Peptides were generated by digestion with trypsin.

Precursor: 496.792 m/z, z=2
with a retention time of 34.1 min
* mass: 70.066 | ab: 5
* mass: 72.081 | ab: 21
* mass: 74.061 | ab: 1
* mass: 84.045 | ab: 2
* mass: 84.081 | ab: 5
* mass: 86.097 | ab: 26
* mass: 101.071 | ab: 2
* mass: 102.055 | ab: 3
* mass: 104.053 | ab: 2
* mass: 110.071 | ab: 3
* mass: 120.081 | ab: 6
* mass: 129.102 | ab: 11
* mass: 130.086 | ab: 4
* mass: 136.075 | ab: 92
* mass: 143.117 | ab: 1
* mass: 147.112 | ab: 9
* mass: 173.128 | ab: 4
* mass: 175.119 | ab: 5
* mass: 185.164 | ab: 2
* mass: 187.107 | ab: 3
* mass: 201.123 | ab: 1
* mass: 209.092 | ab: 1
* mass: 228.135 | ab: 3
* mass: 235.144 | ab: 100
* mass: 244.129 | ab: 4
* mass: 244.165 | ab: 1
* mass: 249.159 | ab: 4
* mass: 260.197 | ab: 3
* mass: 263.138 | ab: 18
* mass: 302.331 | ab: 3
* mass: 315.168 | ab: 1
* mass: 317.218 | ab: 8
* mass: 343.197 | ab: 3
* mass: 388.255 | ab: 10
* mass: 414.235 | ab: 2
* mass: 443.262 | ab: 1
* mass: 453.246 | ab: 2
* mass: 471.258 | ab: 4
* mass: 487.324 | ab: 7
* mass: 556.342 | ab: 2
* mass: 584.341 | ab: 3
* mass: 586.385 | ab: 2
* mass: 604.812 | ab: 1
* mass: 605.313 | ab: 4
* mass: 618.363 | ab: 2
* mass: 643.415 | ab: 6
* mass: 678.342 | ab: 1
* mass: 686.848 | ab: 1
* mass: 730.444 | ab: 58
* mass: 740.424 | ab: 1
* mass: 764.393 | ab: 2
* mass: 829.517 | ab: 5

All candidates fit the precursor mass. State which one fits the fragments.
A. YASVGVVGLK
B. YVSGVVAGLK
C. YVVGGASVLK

YVSGVVAGLK, labeled B. Counting the matched b and y ions gives 4 for A, 11 for B and 5 for C.

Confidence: 0.99
Annotation: y1 +K (147.112), y2 +L (260.197), y3 +G (317.218), y4 +A (388.255), y5 +V (487.324), y5^2 (244.165), y6 +V (586.385), y7 +G (643.415), y8 +S (730.444), y9 +V (829.517), b2 +YV (263.138), y1-18 (129.102), y1-17 (130.086), a2 (235.144), VS internal (187.107), VAG internal (228.135), VSG internal (244.129), VSGV internal (343.197), V immonium (72.081), K-17 immonium (84.081), L/I immonium (86.097), Y immonium (136.075)